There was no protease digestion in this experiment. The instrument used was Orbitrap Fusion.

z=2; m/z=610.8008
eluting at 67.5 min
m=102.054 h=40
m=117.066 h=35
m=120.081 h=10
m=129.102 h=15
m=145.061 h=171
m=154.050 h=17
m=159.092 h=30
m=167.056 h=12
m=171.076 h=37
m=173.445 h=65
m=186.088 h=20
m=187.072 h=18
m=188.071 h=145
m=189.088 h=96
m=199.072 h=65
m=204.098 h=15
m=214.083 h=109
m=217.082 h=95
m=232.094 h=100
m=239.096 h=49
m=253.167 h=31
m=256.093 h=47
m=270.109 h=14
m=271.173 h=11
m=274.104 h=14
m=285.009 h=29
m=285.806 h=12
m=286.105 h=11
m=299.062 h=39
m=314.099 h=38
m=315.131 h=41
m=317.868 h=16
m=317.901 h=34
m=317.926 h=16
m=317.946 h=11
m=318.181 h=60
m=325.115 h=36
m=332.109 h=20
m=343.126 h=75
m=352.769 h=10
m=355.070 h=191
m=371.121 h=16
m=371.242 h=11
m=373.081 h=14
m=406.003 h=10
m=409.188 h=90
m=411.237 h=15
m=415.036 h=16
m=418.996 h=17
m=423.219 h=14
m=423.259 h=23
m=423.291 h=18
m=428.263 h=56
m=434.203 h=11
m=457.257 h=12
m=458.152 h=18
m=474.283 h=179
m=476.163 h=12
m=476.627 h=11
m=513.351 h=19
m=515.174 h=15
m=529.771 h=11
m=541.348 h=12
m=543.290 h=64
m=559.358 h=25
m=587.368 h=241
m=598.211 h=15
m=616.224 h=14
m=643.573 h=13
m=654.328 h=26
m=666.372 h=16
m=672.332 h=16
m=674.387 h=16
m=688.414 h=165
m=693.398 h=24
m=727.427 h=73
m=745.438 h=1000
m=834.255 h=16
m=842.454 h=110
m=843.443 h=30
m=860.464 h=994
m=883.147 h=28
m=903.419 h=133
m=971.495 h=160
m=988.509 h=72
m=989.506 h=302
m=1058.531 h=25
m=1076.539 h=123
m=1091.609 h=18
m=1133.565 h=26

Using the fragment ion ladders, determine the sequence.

With a charge of 2+, the precursor at m/z 610.8008 amounts to 1219.587 Da as a neutral molecule.

From the C-terminus, the y series, with water plus one proton (19.018) as its origin:
y2 318.181: +299.163 = a mass that would fit L/I + W
y3 474.283: +156.102 = R
y4 587.368: +113.085 = L/I
y5 688.414: +101.046 = T
y6 745.438: +57.024 = G
y7 860.464: +115.026 = D
y8 989.506: +129.042 = E
y9 1076.539: +87.033 = S
y10 1133.565: +57.026 = G
The whole peptide (MH+) lies 87.03 above the last y ion, matching S

The b-ion series, read from the N-terminus, with a start of 1.007 (one proton):
b2 145.061: +144.054 = a mass that would fit G + S
b3 232.094: +87.033 = S
b5 476.163: +244.069 = a mass that would fit D + E, or M(+15.99) + P
b? 903.419: +427.256 = residues left unassigned
Step from the final b ion to the whole peptide (MH+ - H2O): 299.16 = a mass that would fit L/I + W

That gives SGSEDGTLR{299.163}; these steps do not settle the rest. Each L may be isoleucine.

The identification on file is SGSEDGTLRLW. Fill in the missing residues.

- LW: calculated 299.163, observed 299.163
Its calculated mass is 1219.583 Da, and the precursor gives 1219.587.

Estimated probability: 99%
Peak identities: 102.054 immonium E, 117.066 a2, 145.061 b2, 159.092 immonium W, 189.088 int. SE-CO, 199.072 int. SE-H2O, 204.098 a3, 214.083 b3-H2O, 217.082 int. SE, 232.094 b3, 256.093 int. GSE-H2O, 274.104 int. GSE, 314.099 int. SED-H2O, 318.181 y2, 332.109 int. SED, 343.126 b4-H2O, 371.242 int. TLR, 428.263 int. GTLR, 457.257 y3-NH3, 458.152 b5-H2O, 474.283 y3, 476.163 b5, 515.174 b6-H2O, 529.771 y9-H2O^2, 587.368 y4, 616.224 b7-H2O, 688.414 y5, 727.427 y6-H2O, 745.438 y6, 842.454 y7-H2O, 843.443 y7-NH3, 860.464 y7, 903.419 b9, 971.495 y8-H2O, 989.506 y8, 1058.531 y9-H2O, 1076.539 y9, 1133.565 y10